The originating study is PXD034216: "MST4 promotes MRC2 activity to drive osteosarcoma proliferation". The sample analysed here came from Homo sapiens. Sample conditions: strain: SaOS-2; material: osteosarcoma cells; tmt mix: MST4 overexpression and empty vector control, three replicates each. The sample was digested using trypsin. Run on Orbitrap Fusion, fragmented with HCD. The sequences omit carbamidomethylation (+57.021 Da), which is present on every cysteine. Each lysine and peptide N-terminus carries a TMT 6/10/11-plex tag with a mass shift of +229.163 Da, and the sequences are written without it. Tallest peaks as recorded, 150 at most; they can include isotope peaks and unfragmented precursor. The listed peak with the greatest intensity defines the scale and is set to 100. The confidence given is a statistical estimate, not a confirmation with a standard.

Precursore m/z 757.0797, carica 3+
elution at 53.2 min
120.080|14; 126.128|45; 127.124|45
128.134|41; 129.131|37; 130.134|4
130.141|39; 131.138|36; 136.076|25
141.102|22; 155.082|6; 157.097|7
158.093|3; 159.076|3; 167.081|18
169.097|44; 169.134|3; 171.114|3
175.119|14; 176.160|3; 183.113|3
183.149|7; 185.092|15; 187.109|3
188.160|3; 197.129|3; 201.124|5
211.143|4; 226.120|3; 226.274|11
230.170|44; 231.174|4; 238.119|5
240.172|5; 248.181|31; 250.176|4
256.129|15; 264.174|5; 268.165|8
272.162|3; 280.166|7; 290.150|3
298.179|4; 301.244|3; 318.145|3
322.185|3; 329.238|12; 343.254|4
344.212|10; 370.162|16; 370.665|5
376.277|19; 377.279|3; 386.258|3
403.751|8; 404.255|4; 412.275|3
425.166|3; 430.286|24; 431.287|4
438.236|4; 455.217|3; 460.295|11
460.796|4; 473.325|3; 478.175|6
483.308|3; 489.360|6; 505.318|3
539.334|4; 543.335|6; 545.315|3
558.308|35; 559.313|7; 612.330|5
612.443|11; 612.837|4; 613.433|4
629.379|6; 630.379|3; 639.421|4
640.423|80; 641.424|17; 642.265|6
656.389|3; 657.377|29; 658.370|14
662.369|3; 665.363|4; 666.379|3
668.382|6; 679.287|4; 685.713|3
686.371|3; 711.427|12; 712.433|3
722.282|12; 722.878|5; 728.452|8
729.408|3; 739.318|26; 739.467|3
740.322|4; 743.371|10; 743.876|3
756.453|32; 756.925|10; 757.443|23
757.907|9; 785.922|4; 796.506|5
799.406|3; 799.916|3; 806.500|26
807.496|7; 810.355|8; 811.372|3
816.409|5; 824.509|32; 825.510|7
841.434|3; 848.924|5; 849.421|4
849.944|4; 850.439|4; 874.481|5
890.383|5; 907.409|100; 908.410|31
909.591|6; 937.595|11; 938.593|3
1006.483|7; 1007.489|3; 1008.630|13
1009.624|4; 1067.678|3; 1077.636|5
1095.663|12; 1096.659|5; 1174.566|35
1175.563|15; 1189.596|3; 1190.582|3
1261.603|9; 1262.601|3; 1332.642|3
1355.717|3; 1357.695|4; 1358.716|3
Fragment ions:
175.119 y1
642.265 y5
739.318 y6
370.162 y6++
810.355 y7
907.409 y8
1006.483 y9
1174.566 y11
1261.603 y12
1332.642 y13
329.238 b1
430.286 b2
640.423 b4
824.509 b6
937.595 b7
1008.630 b8
1095.663 b9
158.093 y1-NH3
890.383 y8-NH3
412.275 b2-H2O
806.500 b6-H2O
301.244 a1
909.591 a7
141.102 int PA-CO
155.082 int PG
157.097 int PS-CO
159.076 int AS
167.081 int PS-H2O
169.097 int PA
169.134 int VP-CO
171.114 int AV
183.113 int SL-H2O
183.149 int PL-CO
185.092 int PS
197.129 int VP
201.124 int SL
211.143 int PL
226.120 int APG
238.119 int ASP-H2O
256.129 int ASP
268.165 int PAV
272.162 int SLA
280.166 int LPS-H2O
298.179 int LPS
318.145 int PGY
478.175 int PGYC
136.076 immonium Y
230.170 intact tag
126.128 tag reporter
127.124 tag reporter
128.134 tag reporter
129.131 tag reporter
130.134 tag reporter
130.141 tag reporter
131.138 tag reporter
231.174 intact tag 13C
370.665 y6++ 13C
431.287 b2 13C
641.424 b4 13C
740.322 y6 13C
807.496 b6-H2O 13C
825.510 b6 13C
908.410 y8 13C
938.593 b7 13C
1007.489 y9 13C
1096.659 b9 13C
1175.563 y11 13C
1262.601 y12 13C
Interpretation: VTPLPSLASPAVPAPGYCSR (99%)
Modified residues: only the fixed ones; Molecular formula: C99[13C]4H166N25[15N]O29S; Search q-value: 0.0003; Source protein: Holliday junction recognition protein (HJURP, Q8NCD3); Protein positions: 177-196; Protein's organism: Homo sapiens; Observed mass: 2268.217 Da